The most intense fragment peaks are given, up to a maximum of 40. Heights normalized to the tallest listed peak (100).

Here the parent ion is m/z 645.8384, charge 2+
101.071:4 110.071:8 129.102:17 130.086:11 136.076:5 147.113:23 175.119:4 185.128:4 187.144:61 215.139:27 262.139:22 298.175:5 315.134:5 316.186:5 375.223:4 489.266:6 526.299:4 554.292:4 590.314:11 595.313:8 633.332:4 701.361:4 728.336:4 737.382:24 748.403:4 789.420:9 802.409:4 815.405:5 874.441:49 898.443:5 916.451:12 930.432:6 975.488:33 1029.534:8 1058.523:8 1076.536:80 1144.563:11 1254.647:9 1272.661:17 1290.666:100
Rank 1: TLTTHFTNIDK [very high]
Molecular formula: C57H91N15O19
Intensity explained: 87%
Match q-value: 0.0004
Precursor neutral mass: 1289.662 Da
Residues the ladder does not order: none
Peak annotations:
m/z 110.071: immonium H
m/z 129.102: y1-H2O+
m/z 130.086: y1-NH3+
m/z 147.113: y1+
m/z 187.144: a2+
m/z 215.139: b2+
m/z 262.139: y2+
m/z 298.175: b3-H2O+
m/z 316.186: b3+
m/z 375.223: y3+
m/z 489.266: y4+
m/z 526.299: a5+
m/z 554.292: b5+
m/z 590.314: y5+
m/z 595.313: y10++
m/z 701.361: b6+
m/z 737.382: y6+
m/z 802.409: b7+
m/z 874.441: y7+
m/z 898.443: b8-H2O+
m/z 916.451: b8+
m/z 975.488: y8+
m/z 1029.534: b9+
m/z 1058.523: y9-H2O+
m/z 1076.536: y9+
m/z 1144.563: b10+
m/z 1290.666: parent+

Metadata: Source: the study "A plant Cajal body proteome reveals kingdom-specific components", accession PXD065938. Sample: Nicotiana benthamiana. Experimental condition: material: leaf nuclear fractions and isolated Cajal bodies; extract: fluorescence-activated sorted nuclei and particles, crosslink reversed; method: label-free, Orbitrap Exploris 480, top20 HCD; pooled peak list. enzyme=trypsin. Fragment m/z values are singly charged equivalents where a charge could be assigned, and as recorded otherwise.